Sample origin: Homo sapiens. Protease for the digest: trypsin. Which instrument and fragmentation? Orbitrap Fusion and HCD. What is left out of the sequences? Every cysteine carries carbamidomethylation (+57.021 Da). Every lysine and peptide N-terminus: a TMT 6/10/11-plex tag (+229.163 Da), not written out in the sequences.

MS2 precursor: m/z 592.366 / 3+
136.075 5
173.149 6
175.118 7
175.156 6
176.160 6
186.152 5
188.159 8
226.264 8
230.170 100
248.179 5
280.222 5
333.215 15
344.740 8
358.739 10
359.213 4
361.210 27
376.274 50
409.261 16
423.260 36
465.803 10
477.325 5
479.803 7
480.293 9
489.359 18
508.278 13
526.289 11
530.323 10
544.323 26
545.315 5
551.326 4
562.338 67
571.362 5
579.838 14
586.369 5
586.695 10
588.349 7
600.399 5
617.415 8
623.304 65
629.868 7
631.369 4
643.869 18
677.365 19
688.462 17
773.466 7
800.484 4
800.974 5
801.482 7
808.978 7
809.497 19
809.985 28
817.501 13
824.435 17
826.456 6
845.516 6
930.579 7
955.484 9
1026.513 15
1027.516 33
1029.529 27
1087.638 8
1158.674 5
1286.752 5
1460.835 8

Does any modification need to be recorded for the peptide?
The answer is no.

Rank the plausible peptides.
KEEIEAQIK
Confidence: 99%
Other contenders: -

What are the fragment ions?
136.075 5 ?
173.149 6 ?
175.118 7 ?
175.156 6 ?
176.160 6 ?
186.152 5 ?
188.159 8 ?
226.264 8 ?
230.170 100 cleaved tag
248.179 5 ?
280.222 5 ?
333.215 15 ?
344.740 8 ?
358.739 10 b2++
359.213 4 ?
361.210 27 ?
376.274 50 y1
409.261 16 ?
423.260 36 b3++
465.803 10 y6++
477.325 5 ?
479.803 7 b4++
480.293 9 ?
489.359 18 y2
508.278 13 ?
526.289 11 ?
530.323 10 y7++
544.323 26 b5++
545.315 5 ?
551.326 4 ?
562.338 67 ?
571.362 5 ?
579.838 14 b6++
586.369 5 p-H2O+++
586.695 10 p-NH3+++
588.349 7 ?
600.399 5 y3-NH3
617.415 8 y3
623.304 65 ?
629.868 7 ?
631.369 4 ?
643.869 18 b7++
677.365 19 ?
688.462 17 y4
773.466 7 ?
800.484 4 y5-NH3
800.974 5 ?
801.482 7 ?
808.978 7 ?
809.497 19 ?
809.985 28 ?
817.501 13 y5
824.435 17 ?
826.456 6 ?
845.516 6 b3
930.579 7 y6
955.484 9 ?
1026.513 15 ?
1027.516 33 ?
1029.529 27 ?
1087.638 8 b5
1158.674 5 b6
1286.752 5 b7
1460.835 8 ?

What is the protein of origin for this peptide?
26S proteasome non-ATPase regulatory subunit 9 (PSMD9, O00233), residues 30 to 38.

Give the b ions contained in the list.
b2, b3, b4, b5, b6 and b7.

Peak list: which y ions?
y1, y2, y3, y4, y5, y6 and y7.